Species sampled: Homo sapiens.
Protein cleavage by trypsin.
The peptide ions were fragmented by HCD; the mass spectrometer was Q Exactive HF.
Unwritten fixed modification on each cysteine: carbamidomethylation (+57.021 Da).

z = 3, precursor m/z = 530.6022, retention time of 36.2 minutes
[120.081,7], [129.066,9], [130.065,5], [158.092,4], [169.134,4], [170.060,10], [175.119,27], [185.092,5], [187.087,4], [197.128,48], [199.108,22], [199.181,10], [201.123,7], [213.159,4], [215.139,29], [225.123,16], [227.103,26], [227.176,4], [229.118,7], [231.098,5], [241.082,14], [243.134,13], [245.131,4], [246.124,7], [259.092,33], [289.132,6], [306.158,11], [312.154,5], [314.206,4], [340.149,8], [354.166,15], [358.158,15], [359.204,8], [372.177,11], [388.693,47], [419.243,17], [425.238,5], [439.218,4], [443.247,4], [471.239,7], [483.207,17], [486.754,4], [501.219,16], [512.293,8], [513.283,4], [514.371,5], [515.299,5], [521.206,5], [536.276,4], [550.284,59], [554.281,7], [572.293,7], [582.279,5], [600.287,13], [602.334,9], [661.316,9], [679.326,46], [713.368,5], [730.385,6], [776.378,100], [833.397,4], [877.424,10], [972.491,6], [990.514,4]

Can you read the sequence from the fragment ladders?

Charge 3+ and m/z 530.6022 put the neutral mass of the precursor at 1588.785 Da.

y-ion series, C-terminus onward, starting at 19.018 (water plus a proton):
y1 175.119: +156.101 = R
y2 306.158: +131.039 = M
y3 419.243: +113.085 = L/I
y4 550.284: +131.041 = M
y5 679.326: +129.042 = E
y6 776.378: +97.052 = P
y7 877.424: +101.046 = T
y8 990.514: +113.090 = L/I
Mass difference, last y ion to MH+: 599.28 = a gap that this step does not resolve

b-ion series, N-terminus onward, starting at 1.007 (a proton):
b2 243.134: +242.127 = a gap, perhaps E + L/I, or K + N
b3 372.177: +129.043 = E
b4 501.219: +129.042 = E
b5 600.287: +99.068 = V
b6 713.368: +113.081 = L/I

Combined: [242.127]EEVLTPEMLMR. These steps give only the mass of each gap. I and L are not distinguished.

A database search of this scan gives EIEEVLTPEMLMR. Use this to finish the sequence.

EI accounts for the 242.127 gap (calc. 242.127).
Whole peptide: calculated 1588.784 Da, measured 1588.785.

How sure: 99%
Peak identities:
158.09 → y1-NH3
175.12 → y1
199.11 → int TP
201.12 → int EV-CO
213.16 → int VL
215.14 → a2
225.12 → b2-H2O
227.10 → int PE
229.12 → int EV
231.10 → int EE-CO
241.08 → int EE-H2O
243.13 → b2
245.13 → int ML
259.09 → int EE
289.13 → y2-NH3
306.16 → y2
314.21 → int VLT
340.15 → int EEV-H2O
354.17 → b3-H2O
358.16 → int EEV
372.18 → b3
388.69 → y6 2+
419.24 → y3
439.22 → y7 2+
443.25 → int EVLT
483.21 → b4-H2O
486.75 → y8-H2O 2+
501.22 → b4
550.28 → y4
572.29 → a5
582.28 → b5-H2O
600.29 → b5
661.32 → y5-H2O
679.33 → y5
713.37 → b6
776.38 → y6
877.42 → y7
972.49 → y8-H2O
990.51 → y8